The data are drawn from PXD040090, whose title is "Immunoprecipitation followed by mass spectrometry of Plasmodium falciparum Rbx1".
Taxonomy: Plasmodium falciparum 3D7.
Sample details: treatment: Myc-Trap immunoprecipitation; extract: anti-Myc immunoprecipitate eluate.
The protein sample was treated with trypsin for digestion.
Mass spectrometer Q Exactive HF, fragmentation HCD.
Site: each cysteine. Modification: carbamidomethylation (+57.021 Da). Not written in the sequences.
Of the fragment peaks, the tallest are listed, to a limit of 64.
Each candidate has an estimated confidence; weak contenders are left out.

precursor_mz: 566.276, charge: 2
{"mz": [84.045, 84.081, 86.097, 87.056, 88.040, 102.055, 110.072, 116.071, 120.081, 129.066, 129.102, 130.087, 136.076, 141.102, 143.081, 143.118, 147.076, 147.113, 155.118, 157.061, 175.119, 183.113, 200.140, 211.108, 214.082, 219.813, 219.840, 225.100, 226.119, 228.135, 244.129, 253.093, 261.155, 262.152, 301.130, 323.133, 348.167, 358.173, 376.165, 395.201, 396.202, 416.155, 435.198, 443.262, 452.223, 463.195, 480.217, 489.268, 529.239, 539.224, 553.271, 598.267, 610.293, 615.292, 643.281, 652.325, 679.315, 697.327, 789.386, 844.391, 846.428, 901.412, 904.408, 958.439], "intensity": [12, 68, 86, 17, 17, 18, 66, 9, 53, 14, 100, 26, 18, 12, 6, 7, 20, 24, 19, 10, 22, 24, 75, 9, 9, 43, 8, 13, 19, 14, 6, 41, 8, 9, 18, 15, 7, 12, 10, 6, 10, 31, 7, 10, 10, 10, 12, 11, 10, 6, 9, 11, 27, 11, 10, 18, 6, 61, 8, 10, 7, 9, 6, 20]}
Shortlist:
1. NLDHYLS(+27.99)NK - 90%
Chemical formula: C49H74N14O17
Calculated monoisotopic mass: 1130.5356 Da
Bond coverage: 6 of 8
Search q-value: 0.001
Species: Plasmodium falciparum
Neutral mass: 1130.537 Da
Order not fixed by the main ion series: N1-L2, L6-S7
Identified fragments:
- y_1, 147.113
- y_2, 261.155
- y_4, 489.268
- y_5, 652.325
- y_6, 789.386
- y_6(2+), 395.201
- y_7, 904.408
- b_2, 228.135
- b_4, 480.217
- b_5, 643.281
- y_1-H2O, 129.102
- y_1-NH3, 130.087
- y_2-NH3, 244.129
- y_3-H2O, 358.173
- b_2-NH3, 211.108
- b_4-NH3, 463.195
- a_1, 87.056
- a_2, 200.140
- a_4, 452.223
- internal-DHY, 416.155
- internal-LDHY, 529.239
- immonium K-NH3, 84.081
- immonium L/I, 86.097
- immonium D, 88.040
- immonium H, 110.072
- immonium Y, 136.076